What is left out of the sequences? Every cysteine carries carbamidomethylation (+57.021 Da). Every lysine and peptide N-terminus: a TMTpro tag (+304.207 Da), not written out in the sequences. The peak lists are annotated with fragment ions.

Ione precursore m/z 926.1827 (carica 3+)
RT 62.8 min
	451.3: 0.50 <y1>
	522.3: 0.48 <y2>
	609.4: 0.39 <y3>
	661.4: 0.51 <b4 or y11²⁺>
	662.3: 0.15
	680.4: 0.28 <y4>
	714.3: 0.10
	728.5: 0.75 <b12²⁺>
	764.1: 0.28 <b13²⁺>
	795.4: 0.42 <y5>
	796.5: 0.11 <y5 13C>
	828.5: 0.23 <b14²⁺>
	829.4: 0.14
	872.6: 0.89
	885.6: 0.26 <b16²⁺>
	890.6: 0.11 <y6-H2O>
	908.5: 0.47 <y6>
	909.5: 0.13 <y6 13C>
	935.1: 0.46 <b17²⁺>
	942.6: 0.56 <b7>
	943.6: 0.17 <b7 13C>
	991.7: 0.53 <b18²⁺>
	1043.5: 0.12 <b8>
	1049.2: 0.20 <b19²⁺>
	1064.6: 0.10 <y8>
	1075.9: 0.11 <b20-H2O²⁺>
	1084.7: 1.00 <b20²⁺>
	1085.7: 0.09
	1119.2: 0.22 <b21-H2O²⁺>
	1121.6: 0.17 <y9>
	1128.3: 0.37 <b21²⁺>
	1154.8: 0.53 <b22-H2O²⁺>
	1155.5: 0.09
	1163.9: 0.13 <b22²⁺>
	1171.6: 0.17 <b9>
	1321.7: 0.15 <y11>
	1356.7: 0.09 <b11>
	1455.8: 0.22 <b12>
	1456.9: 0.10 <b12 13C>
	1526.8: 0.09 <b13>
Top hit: PTSAPAITQGQVAEGGVLDASAK
Match probability: 98%
PTMs: only the fixed ones
Bond coverage: 15 of 22
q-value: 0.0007
From protein: Protein 4.1 (EPB41, P11171)

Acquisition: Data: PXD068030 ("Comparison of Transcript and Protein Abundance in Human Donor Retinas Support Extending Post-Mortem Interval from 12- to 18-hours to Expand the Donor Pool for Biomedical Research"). The sample was taken from Homo sapiens. Sample conditions: material: retina (macular punch inferior to fovea); mixed in multiplex: post-mortem interval 12 h and 18 h, 7 donors; fraction: high pH fraction 26% acetonitrile. enzyme=trypsin. Fragmentation: CID; instrument: Orbitrap Eclipse. Expect fragment mass errors of up to 0.5 m/z.